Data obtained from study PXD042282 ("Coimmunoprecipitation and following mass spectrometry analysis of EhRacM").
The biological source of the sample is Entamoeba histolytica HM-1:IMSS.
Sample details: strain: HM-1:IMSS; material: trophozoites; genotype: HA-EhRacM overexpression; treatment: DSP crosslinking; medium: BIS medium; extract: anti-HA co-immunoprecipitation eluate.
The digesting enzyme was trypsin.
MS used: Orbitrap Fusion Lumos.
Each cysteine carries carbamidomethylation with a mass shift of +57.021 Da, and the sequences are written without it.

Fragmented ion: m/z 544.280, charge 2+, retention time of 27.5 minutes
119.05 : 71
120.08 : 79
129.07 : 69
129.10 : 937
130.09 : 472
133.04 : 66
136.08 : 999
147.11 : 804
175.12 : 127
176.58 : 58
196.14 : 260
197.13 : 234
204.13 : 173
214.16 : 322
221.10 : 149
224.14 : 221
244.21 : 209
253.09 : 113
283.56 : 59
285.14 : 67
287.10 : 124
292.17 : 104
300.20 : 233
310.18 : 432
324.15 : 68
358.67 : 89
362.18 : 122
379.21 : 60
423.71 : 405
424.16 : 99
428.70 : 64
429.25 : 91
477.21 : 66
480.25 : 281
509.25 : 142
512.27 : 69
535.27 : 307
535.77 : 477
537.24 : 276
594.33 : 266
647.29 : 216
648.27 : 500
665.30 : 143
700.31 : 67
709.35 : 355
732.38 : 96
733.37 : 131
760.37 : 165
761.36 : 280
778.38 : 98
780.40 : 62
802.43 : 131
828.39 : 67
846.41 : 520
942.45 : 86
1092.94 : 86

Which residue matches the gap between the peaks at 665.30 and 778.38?
A gap of 113.08 fits leucine or isoleucine (L/I), residue mass 113.08.

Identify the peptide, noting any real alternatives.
{"QLHDGNIYK": "99%"}

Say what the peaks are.
y1-H2O at 129.10; y1-NH3 at 130.09; immonium Y at 136.08; y1 at 147.11; a2 at 214.16; b2-H2O at 224.14; internal-HD at 253.09; internal-DGN at 287.10; y2-H2O at 292.17; y2 at 310.18; b6-H2O²⁺ at 324.15; b3-NH3 at 362.18; b3 at 379.21; y7²⁺ at 423.71; internal-HDGN at 424.16; b4-NH3 at 477.21; precursor-H2O²⁺ at 535.27; precursor-NH3²⁺ at 535.77; y5 at 594.33; b6-H2O at 647.29; b6-NH3 at 648.27; b6 at 665.30; y6 at 709.35; b7-H2O at 760.37; b7-NH3 at 761.36; b7 at 778.38; y7-H2O at 828.39; y7 at 846.41

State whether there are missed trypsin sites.
Missed cleavages: none.

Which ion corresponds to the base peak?
That's immonium Y at m/z 136.08, in other words the immonium ion of tyrosine.